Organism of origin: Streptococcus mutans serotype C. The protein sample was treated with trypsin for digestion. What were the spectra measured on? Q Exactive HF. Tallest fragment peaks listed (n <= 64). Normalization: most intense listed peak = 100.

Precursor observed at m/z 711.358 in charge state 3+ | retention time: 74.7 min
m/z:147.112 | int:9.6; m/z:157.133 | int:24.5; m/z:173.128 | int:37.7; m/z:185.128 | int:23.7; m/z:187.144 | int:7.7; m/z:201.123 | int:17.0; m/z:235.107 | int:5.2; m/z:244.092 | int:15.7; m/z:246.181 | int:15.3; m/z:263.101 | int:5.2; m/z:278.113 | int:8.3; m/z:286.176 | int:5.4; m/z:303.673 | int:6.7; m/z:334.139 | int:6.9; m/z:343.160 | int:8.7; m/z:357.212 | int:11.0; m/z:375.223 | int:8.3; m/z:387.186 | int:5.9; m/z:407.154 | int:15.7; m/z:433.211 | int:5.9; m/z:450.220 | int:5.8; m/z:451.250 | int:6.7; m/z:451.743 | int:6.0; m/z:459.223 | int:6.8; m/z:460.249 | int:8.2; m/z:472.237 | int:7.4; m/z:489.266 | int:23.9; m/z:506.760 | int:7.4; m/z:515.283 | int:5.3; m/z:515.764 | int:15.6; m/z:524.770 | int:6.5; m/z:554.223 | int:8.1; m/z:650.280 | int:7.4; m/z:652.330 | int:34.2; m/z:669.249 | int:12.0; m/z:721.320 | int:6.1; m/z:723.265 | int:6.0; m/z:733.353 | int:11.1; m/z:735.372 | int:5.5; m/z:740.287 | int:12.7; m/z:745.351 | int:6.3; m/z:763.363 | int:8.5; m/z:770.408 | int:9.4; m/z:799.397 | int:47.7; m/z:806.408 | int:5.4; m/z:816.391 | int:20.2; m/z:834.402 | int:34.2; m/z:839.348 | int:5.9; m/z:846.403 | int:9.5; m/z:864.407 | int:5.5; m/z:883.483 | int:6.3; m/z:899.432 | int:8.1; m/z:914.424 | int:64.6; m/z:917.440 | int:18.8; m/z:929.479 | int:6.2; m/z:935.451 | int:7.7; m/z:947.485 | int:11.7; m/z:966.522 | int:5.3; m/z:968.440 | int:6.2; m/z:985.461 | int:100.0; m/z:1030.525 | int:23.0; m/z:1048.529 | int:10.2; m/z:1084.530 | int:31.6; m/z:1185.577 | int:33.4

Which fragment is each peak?
y1 (147.112), y2 (246.181), y3 (375.223), y4 (489.266), y5 (652.330), y6 (799.397), y7 (914.424), y8 (985.461), y9 (1084.530), y10 (1185.577), b2 (185.128), b3 (286.176), b4 (433.211), b7 (733.353), b8 (834.402), b9 (947.485), b10 (1048.529), b10^2+ (524.770), y3-18 (357.212), y4-17 (472.237), y8-17 (968.440), b8-64 (770.408), b8-18 (816.391), b9-64 (883.483), b9-18 (929.479), b10-18 (1030.525), b10-18^2+ (515.764), a2 (157.133), a8 (806.408), int. TV-28 (173.128), int. TV (201.123), int. DF-28 (235.107), int. NE (244.092), int. DF (263.101), int. YN (278.113), int. ADF (334.139), int. NEV (343.160), int. GDTI (387.186), int. YNE (407.154), int. FYNE (554.223)

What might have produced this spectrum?
IATM(+15.99)KGDTITVADFYNEVK
Posterior probability: 0.99
Other candidates: none close

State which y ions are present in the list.
y1, y2, y3, y4, y5, y6, y7, y8, y9 and y10.

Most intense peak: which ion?
The annotation at m/z 985.461 is y8, which stands for the last 8 residues (ADFYNEVK), charge 1+.

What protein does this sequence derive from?
Foldase protein PrsA (prsA, Q8CVC6), residues 31 to 49.

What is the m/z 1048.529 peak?
Peak m/z 1048.529 -> b10: the first 10 residues (IATMKGDTIT), charge 1+.